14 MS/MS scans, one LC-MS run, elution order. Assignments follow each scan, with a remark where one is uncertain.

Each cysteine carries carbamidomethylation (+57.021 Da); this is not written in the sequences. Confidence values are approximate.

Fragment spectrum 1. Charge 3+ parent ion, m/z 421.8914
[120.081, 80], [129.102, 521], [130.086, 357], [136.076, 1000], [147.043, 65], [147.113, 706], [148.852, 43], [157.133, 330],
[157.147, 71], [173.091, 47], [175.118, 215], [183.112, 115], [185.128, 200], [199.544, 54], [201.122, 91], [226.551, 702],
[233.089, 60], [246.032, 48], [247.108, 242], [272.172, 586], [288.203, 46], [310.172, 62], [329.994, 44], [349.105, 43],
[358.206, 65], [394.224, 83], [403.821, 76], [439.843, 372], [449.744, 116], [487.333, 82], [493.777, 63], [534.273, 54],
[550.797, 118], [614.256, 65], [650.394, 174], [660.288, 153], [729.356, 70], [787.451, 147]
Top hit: YNAQHYALRK
Match confidence: confident
Elemental formula: C57H86N18O15 | Calculated mass: 1262.6520 Da
Annotation:
147.113	y1+
487.333	y4+
650.394	y5+
787.451	y6+
493.777	y8++
550.797	y9++
129.102	y1-H2O+
130.086	y1-NH3+
449.744	y7-NH3++
136.076	imm(Y)

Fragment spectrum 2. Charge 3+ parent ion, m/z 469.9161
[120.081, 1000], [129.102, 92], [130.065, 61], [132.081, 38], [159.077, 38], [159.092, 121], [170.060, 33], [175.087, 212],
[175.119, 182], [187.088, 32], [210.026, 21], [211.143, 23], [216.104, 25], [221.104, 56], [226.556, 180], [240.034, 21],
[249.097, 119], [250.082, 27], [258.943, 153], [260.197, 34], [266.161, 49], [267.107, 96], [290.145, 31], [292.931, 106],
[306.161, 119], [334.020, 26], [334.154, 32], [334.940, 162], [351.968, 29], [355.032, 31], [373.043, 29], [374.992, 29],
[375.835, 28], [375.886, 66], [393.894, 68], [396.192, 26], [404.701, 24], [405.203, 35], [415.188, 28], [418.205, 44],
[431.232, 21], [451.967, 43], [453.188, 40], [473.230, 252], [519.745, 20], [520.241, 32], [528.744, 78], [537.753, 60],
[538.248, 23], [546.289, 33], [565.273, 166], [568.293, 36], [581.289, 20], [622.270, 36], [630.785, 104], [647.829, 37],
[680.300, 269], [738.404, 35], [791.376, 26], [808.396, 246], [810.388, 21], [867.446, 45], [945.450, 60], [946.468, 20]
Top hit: IGEQLEAVHQQR
Match confidence: probable
Elemental formula: C59H98N20O20 | Calculated mass: 1406.7266 Da
Annotation:
175.119	y1+
431.232	y3+
568.293	y4+
738.404	y6+
867.446	y7+
647.829	y11++
546.289	y9-NH3++
Likely co-fragmented peptide: FWEHKDFQDR [z=3] - y2+ 290.145, b2+ 334.154, y3+ 418.205, y4+ 565.273, y5+ 680.300, y6+ 808.396, y7+ 945.450

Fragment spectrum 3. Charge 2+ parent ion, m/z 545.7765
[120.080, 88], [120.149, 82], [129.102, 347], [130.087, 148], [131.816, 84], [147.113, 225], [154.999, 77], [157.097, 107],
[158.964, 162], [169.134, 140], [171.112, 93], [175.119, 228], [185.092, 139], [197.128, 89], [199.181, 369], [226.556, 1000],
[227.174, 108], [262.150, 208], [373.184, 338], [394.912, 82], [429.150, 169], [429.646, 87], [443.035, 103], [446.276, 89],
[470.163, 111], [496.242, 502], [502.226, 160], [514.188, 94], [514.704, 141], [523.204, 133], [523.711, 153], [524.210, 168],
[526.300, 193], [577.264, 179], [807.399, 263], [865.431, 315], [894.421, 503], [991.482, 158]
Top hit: VPSTEMEAVK
Match confidence: probable
Elemental formula: C46H79N11O17S | Calculated mass: 1089.5376 Da
Annotation:
147.113	y1+
807.399	y7+
894.421	y8+
991.482	y9+
496.242	y9++
197.128	b2+
129.102	y1-H2O+
130.087	y1-NH3+
169.134	a2+

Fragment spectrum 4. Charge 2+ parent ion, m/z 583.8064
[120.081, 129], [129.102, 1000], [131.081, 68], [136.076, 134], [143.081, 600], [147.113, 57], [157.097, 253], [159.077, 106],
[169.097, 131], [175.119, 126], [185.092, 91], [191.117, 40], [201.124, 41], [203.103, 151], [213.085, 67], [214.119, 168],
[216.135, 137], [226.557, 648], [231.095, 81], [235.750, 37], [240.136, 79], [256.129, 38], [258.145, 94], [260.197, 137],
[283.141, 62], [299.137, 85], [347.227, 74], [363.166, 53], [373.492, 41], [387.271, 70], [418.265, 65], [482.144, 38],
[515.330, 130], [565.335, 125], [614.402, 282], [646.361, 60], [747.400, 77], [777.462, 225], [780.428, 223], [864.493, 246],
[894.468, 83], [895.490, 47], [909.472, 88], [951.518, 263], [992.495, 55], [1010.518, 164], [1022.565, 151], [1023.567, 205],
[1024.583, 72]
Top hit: GVTESQFASKL
Match confidence: confident
Elemental formula: C51H83N13O18 | Calculated mass: 1165.5979 Da | From protein: Isocitrate lyase (FOMPIDRAFT_1024615, S8E0X9)
Annotation:
260.197	y2+
347.227	y3+
418.265	y4+
565.335	y5+
780.428	y7+
909.472	y8+
1010.518	y9+
157.097	b2+
258.145	b3+
992.495	y9-H2O+
240.136	b3-H2O+
129.102	a2+
363.166	internal SQF
120.081	imm(F)
Likely co-fragmented peptide: AAASSYVQLVR [z=2] - b2+ 143.081, y1+ 175.119, b3+ 214.119, y3+ 387.271, y4+ 515.330, y5+ 614.402, y6+ 777.462, y7+ 864.493, y9+ 1022.565

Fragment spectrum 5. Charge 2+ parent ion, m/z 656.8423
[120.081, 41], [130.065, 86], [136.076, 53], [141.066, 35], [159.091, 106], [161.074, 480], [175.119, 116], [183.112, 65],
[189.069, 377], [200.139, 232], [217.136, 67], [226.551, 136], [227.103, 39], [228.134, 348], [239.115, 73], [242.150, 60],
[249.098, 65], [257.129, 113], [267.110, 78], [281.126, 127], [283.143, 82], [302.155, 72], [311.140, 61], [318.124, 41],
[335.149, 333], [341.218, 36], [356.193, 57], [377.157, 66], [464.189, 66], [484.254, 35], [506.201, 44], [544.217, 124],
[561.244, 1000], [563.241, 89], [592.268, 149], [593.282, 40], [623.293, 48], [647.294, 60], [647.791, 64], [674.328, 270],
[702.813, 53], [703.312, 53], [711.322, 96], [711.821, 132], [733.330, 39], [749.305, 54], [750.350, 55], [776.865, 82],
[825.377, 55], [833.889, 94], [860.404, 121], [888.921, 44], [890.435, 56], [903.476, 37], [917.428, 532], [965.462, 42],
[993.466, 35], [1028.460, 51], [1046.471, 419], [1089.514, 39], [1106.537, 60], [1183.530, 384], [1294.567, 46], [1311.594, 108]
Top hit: YFVVDGTEALAK
Match confidence: possible
Annotation:
903.476	y9+
311.140	b2+
200.139	y2-H2O+
283.143	a2+
120.081	imm(F)
136.076	imm(Y)
Likely co-fragmented peptide: GMINIQQHEGWLPECR [z=3] - y1+ 175.119, b2+ 189.069, b3+ 302.155, y2+ 335.149, y3+ 464.189, y4+ 561.244, y5+ 674.328, y6+ 860.404, y7+ 917.428, y8+ 1046.471, y9+ 1183.530, y10+ 1311.594

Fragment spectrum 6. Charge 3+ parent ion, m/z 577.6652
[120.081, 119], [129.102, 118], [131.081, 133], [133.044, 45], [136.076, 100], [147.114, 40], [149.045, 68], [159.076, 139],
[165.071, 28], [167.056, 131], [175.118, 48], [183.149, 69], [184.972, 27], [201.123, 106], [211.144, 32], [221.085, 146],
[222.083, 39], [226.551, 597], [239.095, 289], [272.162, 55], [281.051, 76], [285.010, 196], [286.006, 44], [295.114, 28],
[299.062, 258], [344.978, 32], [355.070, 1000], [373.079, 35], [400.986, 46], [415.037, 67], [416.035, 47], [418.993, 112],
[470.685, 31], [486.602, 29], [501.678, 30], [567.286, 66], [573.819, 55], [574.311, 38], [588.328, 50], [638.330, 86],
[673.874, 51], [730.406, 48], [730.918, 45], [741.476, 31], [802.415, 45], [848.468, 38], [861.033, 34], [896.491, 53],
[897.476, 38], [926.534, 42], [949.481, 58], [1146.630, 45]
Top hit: SALLSIHLAEVEHALK
Match confidence: probable
Elemental formula: C78H131N21O23 | Calculated mass: 1729.9727 Da
Annotation:
147.114	y1+
896.491	y8+
1146.630	y10+
573.819	y10++
673.874	y12++
730.406	y13++
159.076	b2+
272.162	b3+
129.102	y1-H2O+
131.081	a2+

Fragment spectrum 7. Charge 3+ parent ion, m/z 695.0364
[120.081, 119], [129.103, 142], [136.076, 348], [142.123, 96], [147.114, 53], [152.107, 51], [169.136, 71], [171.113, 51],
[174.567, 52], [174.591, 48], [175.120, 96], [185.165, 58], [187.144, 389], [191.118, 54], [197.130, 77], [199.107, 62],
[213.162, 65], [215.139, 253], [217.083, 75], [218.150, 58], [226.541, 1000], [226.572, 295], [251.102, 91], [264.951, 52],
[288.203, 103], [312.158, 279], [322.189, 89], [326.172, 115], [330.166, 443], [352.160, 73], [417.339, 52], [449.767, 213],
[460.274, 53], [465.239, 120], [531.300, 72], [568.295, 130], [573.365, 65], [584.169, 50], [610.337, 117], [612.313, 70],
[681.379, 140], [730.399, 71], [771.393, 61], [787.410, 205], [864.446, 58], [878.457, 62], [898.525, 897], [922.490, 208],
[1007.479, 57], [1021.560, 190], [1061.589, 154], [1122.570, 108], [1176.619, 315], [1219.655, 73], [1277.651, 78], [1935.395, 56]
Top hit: TLDVLHFIDNKGGNAAEIR
Match confidence: probable
Elemental formula: C91H147N27O29 | Calculated mass: 2082.0858 Da | From protein: serine--tRNA ligase (FOMPIDRAFT_1119187, S8EAI0)
Annotation:
175.120	y1+
288.203	y2+
787.410	y8+
771.393	y14++
215.139	b2+
330.166	b3+
197.130	b2-H2O+
312.158	b3-H2O+
187.144	a2+
120.081	imm(F)
Likely co-fragmented peptide: LTDYPEVIEIAK [z=2] - y1+ 147.114, y2+ 218.150, y4+ 460.274, y5+ 573.365, y8+ 898.525, y9+ 1061.589, y10+ 1176.619

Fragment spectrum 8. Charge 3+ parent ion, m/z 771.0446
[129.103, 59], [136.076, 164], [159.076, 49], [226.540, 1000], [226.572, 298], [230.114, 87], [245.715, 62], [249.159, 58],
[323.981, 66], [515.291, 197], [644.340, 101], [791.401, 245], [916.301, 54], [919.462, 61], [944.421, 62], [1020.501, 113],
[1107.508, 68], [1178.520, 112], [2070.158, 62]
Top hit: SAGGEDGKEIYALTQFEPTAAR
Match confidence: probable
Elemental formula: C100H155N27O36 | Calculated mass: 2310.1128 Da | From protein: Aminopeptidase (FOMPIDRAFT_1169421, S8DMV1)
Annotation:
515.291	y5+
644.340	y6+
791.401	y7+
919.462	y8+
1020.501	y9+
159.076	b2+
944.421	b10+
1107.508	b11+
1178.520	b12+
230.114	internal TQ
136.076	imm(Y)

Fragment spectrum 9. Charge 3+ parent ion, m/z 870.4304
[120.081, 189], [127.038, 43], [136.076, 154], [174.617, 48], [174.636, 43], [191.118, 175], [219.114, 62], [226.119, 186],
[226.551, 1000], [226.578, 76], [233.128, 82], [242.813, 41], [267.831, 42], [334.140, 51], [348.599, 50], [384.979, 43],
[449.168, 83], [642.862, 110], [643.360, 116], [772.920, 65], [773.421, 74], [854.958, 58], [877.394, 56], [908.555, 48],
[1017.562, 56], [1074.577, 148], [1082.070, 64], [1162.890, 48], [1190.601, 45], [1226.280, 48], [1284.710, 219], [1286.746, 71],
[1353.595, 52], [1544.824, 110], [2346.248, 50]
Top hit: AFDDPQVEYPYPIGSAQVKDIEK
Match confidence: probable
Elemental formula: C119H177N27O39 | Calculated mass: 2608.2697 Da | From protein: protein disulfide-isomerase (FOMPIDRAFT_1022334, S8EKF3)
Annotation:
1017.562	y9+
1074.577	y10+
1284.710	y12+
642.862	y12++
1544.824	y14+
772.920	y14++
219.114	b2+
334.140	b3+
449.168	b4+
191.118	a2+
120.081	imm(F)
136.076	imm(Y)
643.360	y12++ iso1
773.421	y14++ iso1

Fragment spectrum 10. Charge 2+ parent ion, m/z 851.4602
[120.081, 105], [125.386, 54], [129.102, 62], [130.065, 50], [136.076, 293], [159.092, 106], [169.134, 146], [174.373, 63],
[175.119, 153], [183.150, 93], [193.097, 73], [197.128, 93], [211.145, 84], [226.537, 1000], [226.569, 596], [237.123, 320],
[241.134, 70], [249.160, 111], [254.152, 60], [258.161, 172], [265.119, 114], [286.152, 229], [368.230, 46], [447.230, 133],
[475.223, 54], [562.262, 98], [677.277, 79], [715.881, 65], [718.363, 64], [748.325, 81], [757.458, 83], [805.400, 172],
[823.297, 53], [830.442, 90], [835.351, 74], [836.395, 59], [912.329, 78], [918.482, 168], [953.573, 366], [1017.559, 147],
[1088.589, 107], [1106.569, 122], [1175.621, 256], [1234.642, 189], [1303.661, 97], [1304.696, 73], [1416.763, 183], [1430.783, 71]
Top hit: WVLQSAVLSGQNMLR
Match confidence: confident
Elemental formula: C75H124N22O21S | Calculated mass: 1700.9032 Da | From protein: Beta-mannosidase A (FOMPIDRAFT_63334, S8F5T1)
Annotation:
175.119	y1+
718.363	y6+
805.400	y7+
918.482	y8+
1017.559	y9+
1088.589	y10+
1175.621	y11+
1416.763	y13+
286.152	b2+
258.161	a2+
159.092	imm(W)

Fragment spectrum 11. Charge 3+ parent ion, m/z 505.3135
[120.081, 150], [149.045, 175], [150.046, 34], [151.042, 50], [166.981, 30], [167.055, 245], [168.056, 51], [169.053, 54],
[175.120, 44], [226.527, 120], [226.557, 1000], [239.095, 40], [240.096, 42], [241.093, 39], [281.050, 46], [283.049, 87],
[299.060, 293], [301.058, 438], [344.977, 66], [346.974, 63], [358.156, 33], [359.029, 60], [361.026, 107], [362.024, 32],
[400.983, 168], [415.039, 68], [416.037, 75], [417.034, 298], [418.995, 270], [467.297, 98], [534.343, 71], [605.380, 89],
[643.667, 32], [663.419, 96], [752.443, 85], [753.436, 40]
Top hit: KPAAVPVVFAFVLR
Match confidence: probable
Elemental formula: C75H120N18O15 | Calculated mass: 1512.9181 Da | From protein: Carboxymuconolactone decarboxylase-like domain-containing protein (FOMPIDRAFT_133050, S8G644)
Annotation:
175.120	y1+
534.343	y4+
605.380	y5+
752.443	y6+
467.297	b5+
663.419	b7+
120.081	imm(F)

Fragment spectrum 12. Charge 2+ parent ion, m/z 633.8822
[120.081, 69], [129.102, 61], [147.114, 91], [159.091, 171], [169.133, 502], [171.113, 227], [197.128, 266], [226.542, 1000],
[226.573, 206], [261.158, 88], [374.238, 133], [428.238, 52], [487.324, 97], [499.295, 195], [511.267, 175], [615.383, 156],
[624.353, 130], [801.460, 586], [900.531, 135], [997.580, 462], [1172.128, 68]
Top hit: LGVPVWQLLGGK
Match confidence: confident
Elemental formula: C61H99N15O14 | Calculated mass: 1265.7496 Da | From protein: Mandelate racemase/muconate lactonizing enzyme C-terminal domain-containing protein (FOMPIDRAFT_156081, S8EAV9)
Annotation:
147.114	y1+
261.158	y3+
374.238	y4+
487.324	y5+
615.383	y6+
801.460	y7+
900.531	y8+
997.580	y9+
499.295	y9++
171.113	b2+
129.102	y1-H2O+
169.133	internal VP-CO
197.128	internal VP
511.267	internal PVWQ
624.353	internal PVWQL
159.091	imm(W)

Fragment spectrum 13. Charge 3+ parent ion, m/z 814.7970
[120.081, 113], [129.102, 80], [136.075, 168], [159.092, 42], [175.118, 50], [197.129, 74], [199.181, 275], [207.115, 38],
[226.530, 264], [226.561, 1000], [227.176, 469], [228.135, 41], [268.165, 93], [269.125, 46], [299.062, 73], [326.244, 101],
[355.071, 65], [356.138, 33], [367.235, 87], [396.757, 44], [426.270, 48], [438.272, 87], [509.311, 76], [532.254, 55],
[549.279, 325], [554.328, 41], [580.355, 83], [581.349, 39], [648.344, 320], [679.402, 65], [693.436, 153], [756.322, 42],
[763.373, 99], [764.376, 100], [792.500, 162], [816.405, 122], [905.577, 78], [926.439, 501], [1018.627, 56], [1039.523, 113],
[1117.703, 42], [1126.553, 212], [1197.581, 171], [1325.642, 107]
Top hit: IIVPVAVAAALVQASIYDVPGGYR
Match confidence: confident
Elemental formula: C114H184N28O31 | Calculated mass: 2441.3682 Da | From protein: Prohibitin (FOMPIDRAFT_1021898, S8EGB5)
Annotation:
175.118	y1+
549.279	y5+
648.344	y6+
763.373	y7+
926.439	y8+
1039.523	y9+
1126.553	y10+
1197.581	y11+
1325.642	y12+
227.176	b2+
326.244	b3+
905.577	b10+
532.254	y5-NH3+
199.181	a2+
197.129	internal VP
228.135	internal VQ
268.165	internal PVA
367.235	internal VPVA
438.272	internal PVAVA
509.311	internal PVAVAA
136.075	imm(Y)

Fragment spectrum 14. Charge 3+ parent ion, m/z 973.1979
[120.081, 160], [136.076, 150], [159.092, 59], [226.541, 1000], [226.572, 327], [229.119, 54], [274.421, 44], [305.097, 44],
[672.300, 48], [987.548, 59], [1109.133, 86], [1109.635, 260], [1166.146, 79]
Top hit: DLGSTLNPFGAFLLLQGLETLSLRGER
Match confidence: possible
Annotation:
1109.133	y20++
1166.146	y21++
229.119	b2+
120.081	imm(F)

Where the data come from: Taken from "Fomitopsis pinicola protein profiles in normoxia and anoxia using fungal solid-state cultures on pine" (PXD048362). The sample was sourced from Fomitopsis pinicola. Enzymatic digestion was performed using trypsin. Acquisition was done on Orbitrap Exploris 480.